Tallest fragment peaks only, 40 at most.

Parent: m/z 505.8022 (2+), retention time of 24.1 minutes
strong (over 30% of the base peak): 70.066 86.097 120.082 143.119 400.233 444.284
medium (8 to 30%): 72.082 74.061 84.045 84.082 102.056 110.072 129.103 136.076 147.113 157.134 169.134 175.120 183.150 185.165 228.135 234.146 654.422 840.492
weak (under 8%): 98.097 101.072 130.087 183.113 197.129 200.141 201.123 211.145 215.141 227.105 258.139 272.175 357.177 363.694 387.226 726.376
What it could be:
1. [Carbamidomethyl]-LGEPIPISK | very likely, 85%
2. anything else | long shot, 15%
Molecular formula: C46H79N11O14; Backbone bonds with an ion: 6 of 8; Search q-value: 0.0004; Protein's organism: Homo sapiens; Residues the ladder does not order: P4-I5, P6-I7
Fragment annotation: {"147.113": "y1", "234.146": "y2", "444.284": "y4", "654.422": "y6", "840.492": "y8", "228.135": "b2", "357.177": "b3", "129.103": "y1-H2O", "130.087": "y1-NH3", "143.119": "a1", "200.141": "a2", "183.113": "internal-IS-H2O", "183.150": "internal-PI-CO", "201.123": "internal-IS", "211.145": "internal-PI", "227.105": "internal-EP", "70.066": "imm(P)", "84.045": "imm(E-H2O)", "84.082": "imm(K-NH3)", "86.097": "imm(L/I)", "102.056": "imm(E)"}

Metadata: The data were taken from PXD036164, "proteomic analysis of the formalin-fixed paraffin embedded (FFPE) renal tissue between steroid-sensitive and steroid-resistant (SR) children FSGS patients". The sample was obtained from Homo sapiens. Sample conditions: material: kidney biopsy, formalin-fixed paraffin-embedded; clinical group: focal segmental glomerulosclerosis (children). Digestion: trypsin. Spectra from Q Exactive HF, fragmentation method HCD.